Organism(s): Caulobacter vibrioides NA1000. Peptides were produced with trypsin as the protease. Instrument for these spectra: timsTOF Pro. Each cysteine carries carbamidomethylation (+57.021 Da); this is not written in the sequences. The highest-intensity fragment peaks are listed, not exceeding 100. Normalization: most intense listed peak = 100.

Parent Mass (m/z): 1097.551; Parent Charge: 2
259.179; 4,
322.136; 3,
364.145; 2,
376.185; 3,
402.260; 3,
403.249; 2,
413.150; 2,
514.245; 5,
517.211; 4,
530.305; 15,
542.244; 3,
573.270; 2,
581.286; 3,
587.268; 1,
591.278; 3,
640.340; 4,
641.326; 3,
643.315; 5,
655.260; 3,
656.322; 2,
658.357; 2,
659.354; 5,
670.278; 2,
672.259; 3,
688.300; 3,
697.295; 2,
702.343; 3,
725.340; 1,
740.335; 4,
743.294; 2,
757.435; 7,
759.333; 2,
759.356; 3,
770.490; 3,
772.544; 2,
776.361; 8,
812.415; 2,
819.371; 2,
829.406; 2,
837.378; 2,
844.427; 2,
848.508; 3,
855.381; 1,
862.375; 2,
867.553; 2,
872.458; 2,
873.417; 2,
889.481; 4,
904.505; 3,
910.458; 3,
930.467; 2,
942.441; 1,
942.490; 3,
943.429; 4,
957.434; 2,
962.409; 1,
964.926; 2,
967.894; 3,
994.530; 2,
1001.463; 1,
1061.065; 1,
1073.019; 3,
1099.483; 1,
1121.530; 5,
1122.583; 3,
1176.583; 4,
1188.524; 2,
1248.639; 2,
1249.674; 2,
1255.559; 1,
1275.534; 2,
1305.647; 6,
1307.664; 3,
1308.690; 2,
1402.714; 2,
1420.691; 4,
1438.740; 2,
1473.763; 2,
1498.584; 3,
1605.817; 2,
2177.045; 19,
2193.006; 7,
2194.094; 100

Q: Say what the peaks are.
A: 530.305 -> y4+, 658.357 -> y5+ +Q, 757.435 -> y6+ +V, 904.505 -> y7+ +F, 1248.639 -> y10+ +QTD, 1305.647 -> y11+ +G, 376.185 -> b3+ +IFD, 591.278 -> b5+ +TN, 776.361 -> b7+ +NA, 641.326 -> y5-NH3+, 573.270 -> b5-H2O+, 688.300 -> b6-NH3+, 759.333 -> b7-NH3+, 2194.094 -> p+

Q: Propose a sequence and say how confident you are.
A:
  IFDTNNALGQTDFVQQLNR, 99%

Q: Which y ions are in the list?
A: y4, y5, y6, y7, y10 and y11.

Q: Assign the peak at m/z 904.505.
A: What appears at m/z 904.505 is y7+, namely the last 7 residues (FVQQLNR), charge 1+.